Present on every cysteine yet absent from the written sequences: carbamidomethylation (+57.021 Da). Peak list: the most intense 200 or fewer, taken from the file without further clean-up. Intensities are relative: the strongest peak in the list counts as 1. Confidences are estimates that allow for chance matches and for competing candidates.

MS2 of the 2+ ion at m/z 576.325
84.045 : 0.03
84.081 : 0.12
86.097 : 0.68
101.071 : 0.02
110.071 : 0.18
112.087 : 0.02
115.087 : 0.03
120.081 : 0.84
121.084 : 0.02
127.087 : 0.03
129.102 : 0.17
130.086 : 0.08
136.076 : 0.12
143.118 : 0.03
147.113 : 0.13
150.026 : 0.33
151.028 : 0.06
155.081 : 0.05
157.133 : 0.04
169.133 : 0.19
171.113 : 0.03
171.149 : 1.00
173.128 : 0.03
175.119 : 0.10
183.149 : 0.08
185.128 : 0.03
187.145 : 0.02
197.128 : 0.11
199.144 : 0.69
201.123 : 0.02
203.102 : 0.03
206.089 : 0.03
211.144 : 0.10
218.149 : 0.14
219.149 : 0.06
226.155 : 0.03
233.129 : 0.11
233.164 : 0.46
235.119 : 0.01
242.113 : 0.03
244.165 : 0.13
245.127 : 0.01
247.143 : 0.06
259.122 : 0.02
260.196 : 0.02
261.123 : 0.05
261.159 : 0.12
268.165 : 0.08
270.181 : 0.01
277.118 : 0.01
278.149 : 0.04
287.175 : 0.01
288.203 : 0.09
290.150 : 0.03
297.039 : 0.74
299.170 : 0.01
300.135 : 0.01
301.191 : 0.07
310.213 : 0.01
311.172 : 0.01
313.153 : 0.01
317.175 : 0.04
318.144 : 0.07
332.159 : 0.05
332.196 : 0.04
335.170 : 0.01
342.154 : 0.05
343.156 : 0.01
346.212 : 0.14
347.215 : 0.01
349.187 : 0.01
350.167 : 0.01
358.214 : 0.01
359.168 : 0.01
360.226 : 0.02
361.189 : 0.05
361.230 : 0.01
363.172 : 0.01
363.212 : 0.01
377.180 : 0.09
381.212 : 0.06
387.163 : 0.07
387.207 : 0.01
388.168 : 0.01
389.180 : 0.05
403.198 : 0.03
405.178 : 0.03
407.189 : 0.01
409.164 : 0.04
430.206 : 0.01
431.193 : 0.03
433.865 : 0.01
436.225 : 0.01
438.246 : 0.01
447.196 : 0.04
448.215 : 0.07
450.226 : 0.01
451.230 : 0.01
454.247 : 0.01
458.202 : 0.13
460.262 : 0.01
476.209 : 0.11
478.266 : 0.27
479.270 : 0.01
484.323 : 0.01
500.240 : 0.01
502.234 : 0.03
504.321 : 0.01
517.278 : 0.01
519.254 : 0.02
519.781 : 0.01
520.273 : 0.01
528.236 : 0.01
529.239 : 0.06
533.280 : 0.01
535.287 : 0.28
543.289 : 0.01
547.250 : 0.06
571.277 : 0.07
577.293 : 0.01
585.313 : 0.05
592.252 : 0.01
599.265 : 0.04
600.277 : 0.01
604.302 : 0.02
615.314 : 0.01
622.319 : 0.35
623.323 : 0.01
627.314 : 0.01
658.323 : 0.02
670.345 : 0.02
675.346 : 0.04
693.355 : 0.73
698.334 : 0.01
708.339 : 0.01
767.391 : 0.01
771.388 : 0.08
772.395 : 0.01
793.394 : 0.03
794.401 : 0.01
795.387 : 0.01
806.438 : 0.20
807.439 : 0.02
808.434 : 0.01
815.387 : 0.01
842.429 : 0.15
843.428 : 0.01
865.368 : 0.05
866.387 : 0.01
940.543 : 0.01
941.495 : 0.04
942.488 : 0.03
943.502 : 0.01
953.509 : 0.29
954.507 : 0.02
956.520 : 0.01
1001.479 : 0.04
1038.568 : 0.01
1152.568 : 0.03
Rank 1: VVFIASGPYAK (0.99)
Modifications: none | Chemical formula: C56H86N12O14 | Calculated mass: 1150.6386 Da | Matched intensity: 62% | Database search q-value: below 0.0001 | Protein match: Large ribosomal subunit protein eL14 (Q15ER7) | Protein's organism: Schistosoma mansoni
Annotation: 84.081 [immonium K-NH3], 86.097 [immonium L/I], 120.081 [immonium F], 121.084 [immonium F isotope], 127.087 [internal-GP-CO], 129.102 [y1-H2O], 130.086 [y1-NH3], 136.076 [immonium Y], 147.113 [y1], 155.081 [internal-GP], 157.133 [internal-IA-CO], 171.149 [a2], 185.128 [internal-IA], 199.144 [b2], 201.123 [y2-NH3], 218.149 [y2], 219.149 [internal-VF-CO], 233.129 [internal-PY-CO], 233.164 [internal-FI-CO], 242.113 [internal-SGP], 247.143 [internal-VF], 261.123 [internal-PY], 261.159 [internal-FI], 318.144 [internal-GPY], 332.159 [internal-PYA], 332.196 [internal-FIA], 346.212 [b3], 347.215 [b3 isotope], 360.226 [internal-VFI], 361.230 [internal-VFI isotope], 381.212 [y3], 389.180 [internal-GPYA], 405.178 [internal-SGPY], 478.266 [y4], 479.270 [y4 isotope], 535.287 [y5], 604.302 [y6-H2O], 622.319 [y6], 623.323 [y6 isotope], 675.346 [y7-H2O], 693.355 [y7], 806.438 [y8], 807.439 [y8 isotope], 953.509 [y9], 954.507 [y9 isotope]

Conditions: Species of origin: Schistosoma mansoni. The sample: material: male posterior third (back end); time: adult, 45 days after mouse infection; sex: male. The peptides come from proteins digested with trypsin.